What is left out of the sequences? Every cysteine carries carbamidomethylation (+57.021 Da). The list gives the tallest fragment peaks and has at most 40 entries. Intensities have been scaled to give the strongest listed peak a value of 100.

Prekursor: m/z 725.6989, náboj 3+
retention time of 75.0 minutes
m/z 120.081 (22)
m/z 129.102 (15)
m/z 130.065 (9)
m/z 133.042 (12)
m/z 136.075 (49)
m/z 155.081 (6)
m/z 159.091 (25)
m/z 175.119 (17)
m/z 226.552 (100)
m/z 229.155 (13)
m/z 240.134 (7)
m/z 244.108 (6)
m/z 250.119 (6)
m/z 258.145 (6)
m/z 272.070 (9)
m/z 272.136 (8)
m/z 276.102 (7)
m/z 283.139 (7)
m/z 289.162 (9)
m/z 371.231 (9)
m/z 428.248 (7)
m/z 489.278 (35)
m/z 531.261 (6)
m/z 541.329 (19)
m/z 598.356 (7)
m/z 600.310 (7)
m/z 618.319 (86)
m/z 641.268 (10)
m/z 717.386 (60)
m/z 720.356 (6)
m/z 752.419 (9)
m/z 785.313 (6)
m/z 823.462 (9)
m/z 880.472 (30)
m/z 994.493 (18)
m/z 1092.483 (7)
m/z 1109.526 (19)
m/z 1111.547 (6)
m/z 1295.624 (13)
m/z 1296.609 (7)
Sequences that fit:
1. KELGIGPGAGWDNYVESINR	99%
Modified residues: none
Explained intensity: 67%
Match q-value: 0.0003
Source protein: Peptide ABC transporter substrate-binding protein (CBS1_00730, A0ABX5QPV6)
Position in protein: 116-135
Species: Fervidobacterium changbaicum
Specificity: one end was not made by the enzyme
Residues the ladder does not order: K1-E2, P7-G8, S17-I18
Annotated peaks:
618.319,y5
717.386,y6
136.075,Y immonium
489.278,y4
880.472,b10
159.091,W immonium
1109.526,y9
541.329,b5
994.493,y8
175.119,y1
1295.624,b13
371.231,b3
823.462,b9
752.419,b8
289.162,y2
272.136,y2-NH3
598.356,b6
240.134,b2-H2O
600.310,y5-H2O
283.139,int GPGA
428.248,b4
1092.483,y9-NH3
258.145,b2
155.081,int GP
244.108,int GW

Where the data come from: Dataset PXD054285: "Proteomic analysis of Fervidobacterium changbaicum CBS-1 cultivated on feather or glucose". Biological source: Fervidobacterium changbaicum. Peptides were generated by digestion with trypsin. The instrument was Orbitrap Exploris 480.